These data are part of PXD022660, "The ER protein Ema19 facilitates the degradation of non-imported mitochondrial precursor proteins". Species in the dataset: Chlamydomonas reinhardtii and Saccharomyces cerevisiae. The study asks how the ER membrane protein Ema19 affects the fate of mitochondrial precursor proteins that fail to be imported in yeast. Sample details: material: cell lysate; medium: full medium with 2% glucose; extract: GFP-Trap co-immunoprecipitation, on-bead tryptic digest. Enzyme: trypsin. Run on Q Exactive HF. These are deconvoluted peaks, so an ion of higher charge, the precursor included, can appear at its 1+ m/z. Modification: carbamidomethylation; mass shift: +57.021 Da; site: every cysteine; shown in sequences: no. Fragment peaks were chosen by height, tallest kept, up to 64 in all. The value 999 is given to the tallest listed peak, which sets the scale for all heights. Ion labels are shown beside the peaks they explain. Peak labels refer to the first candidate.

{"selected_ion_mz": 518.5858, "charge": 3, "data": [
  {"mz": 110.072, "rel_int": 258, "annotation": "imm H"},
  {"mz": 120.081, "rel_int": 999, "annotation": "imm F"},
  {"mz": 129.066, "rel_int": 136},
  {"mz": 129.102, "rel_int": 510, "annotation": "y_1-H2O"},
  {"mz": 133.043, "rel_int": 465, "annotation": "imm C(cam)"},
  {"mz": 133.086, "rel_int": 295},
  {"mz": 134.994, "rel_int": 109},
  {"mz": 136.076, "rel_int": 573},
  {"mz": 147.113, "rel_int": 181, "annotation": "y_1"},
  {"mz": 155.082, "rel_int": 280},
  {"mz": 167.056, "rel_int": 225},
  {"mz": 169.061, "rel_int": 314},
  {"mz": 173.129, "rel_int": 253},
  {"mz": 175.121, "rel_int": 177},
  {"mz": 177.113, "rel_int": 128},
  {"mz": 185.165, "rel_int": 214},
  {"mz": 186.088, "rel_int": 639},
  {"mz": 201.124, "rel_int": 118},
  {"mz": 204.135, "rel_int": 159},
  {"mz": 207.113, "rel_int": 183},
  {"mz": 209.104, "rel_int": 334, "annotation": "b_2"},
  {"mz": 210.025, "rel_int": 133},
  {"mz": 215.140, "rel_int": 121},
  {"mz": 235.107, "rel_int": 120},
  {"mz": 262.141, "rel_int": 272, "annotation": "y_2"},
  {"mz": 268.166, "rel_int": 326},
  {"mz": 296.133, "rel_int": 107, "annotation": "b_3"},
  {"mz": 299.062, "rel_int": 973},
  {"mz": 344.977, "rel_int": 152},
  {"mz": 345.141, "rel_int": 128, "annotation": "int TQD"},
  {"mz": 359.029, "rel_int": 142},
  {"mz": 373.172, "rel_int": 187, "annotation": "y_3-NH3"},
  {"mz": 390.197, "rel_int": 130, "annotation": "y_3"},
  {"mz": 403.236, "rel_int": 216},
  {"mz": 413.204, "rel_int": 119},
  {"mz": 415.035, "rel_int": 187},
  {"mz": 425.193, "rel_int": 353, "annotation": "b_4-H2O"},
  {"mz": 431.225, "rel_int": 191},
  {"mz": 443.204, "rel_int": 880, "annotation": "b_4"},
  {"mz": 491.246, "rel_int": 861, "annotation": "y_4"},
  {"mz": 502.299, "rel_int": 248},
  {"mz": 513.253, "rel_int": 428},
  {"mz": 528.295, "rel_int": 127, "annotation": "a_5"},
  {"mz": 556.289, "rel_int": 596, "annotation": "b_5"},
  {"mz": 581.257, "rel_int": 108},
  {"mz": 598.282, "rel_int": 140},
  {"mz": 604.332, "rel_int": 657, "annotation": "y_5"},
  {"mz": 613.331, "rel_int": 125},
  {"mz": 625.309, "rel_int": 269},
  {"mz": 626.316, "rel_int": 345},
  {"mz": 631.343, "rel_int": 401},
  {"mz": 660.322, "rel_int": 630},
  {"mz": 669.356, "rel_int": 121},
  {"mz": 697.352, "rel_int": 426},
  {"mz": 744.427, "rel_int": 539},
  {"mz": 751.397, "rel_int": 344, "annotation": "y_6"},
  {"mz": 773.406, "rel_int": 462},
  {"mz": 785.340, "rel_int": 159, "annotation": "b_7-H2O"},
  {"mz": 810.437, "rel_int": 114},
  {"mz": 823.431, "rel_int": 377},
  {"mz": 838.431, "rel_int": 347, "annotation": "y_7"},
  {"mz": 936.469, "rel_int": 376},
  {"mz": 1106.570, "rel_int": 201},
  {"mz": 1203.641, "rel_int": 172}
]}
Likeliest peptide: HASFLCSFITQDK
Match confidence: 99%
Could also be: n/a
Elemental formula: C69H104N18O21S | Error: +0.7 ppm | Explained intensity: 40% | Backbone bonds with an ion: 11 of 12 | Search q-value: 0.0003 | Protein match: Fatty acid synthase subunit beta (FAS1, P07149) | Protein positions: 1151-1163 | Neutral mass: 1552.736 Da | Order not fixed by the main ion series: H1-A2